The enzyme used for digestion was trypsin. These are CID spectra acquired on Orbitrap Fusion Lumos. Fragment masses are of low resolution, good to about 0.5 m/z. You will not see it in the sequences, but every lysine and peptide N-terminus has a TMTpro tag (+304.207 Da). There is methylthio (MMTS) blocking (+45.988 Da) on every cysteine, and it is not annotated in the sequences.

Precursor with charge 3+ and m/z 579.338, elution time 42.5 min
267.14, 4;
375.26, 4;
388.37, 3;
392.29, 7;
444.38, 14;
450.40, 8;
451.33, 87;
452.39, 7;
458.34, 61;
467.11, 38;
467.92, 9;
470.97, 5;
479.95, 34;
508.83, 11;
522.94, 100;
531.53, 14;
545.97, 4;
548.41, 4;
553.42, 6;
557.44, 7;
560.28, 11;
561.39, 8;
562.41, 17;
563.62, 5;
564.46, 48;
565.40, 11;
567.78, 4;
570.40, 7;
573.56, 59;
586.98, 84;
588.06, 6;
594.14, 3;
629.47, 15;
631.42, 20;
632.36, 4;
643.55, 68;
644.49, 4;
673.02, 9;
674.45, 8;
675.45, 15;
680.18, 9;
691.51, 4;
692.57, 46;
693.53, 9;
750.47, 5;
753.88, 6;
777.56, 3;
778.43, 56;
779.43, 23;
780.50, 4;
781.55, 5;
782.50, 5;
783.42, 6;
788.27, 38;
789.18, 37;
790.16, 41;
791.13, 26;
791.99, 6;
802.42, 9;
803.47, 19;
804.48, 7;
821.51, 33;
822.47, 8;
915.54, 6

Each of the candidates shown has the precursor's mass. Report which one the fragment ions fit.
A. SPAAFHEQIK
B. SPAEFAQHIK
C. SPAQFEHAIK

A fits best. Matched b and y ions per candidate: 16 for A, 8 for B and 7 for C.

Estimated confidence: confident
Fragment matches: {"b7++": 522.94, "y1": 451.33, "b8++": 586.98, "b9++": 643.55, "b6++": 458.34, "parent-H2O+++": 573.56, "b5": 778.43, "y2": 564.46, "y3": 692.57, "y5++": 479.95, "y4": 821.51, "b5 isotope": 779.43, "b4": 631.42, "y4-H2O": 803.47, "y3-NH3": 675.45, "y2 isotope": 565.40, "b3": 560.28, "y9++": 673.02, "y3 isotope": 693.53, "y4 isotope": 822.47, "y3-H2O": 674.45, "b1": 392.29, "y1 isotope": 452.39, "b6": 915.54, "y6++": 553.42, "b4 isotope": 632.36}